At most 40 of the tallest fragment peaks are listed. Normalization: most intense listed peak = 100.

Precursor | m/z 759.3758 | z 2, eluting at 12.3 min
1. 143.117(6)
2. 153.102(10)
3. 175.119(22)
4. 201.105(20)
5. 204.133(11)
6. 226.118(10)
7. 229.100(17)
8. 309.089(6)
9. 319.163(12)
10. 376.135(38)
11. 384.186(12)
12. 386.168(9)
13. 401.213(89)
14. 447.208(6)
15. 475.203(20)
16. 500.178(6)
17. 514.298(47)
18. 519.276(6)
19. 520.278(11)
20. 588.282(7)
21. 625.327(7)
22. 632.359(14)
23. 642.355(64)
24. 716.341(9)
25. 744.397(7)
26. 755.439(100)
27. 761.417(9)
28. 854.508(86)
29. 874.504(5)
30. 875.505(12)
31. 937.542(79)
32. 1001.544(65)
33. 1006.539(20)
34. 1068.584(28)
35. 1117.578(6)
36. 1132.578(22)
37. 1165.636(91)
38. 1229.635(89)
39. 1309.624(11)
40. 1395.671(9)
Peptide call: SSNPMM(ox)VLQLPER (very strong)
PTMs: oxidation on M6 | Chemical formula: C63H108N18O21S2 | Intensity explained: 84% | Bonds covered: 9 of 12 | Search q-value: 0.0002
Marked peaks:
175.119 y1
201.105 internal-PM-CO
229.100 internal-PM
376.135 internal-PMM(ox)
384.186 y3-NH3
386.168 b4
401.213 y3
475.203 internal-PMM(ox)V
500.178 b5-NH3
514.298 y4
625.327 y5-NH3
642.355 y5
716.341 internal-PMM(ox)VLQ
755.439 y6
854.508 y7
937.542 y8-CH4SO
1001.544 y8
1068.584 y9-CH4SO
1132.578 y9
1165.636 y10-CH4SO
1229.635 y10

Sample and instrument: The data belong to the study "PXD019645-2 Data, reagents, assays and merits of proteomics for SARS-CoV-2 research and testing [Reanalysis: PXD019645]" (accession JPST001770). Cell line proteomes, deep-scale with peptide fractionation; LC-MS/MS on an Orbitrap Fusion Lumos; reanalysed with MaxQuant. Peptides were produced with trypsin as the protease. Spectra were acquired on Orbitrap Fusion Lumos.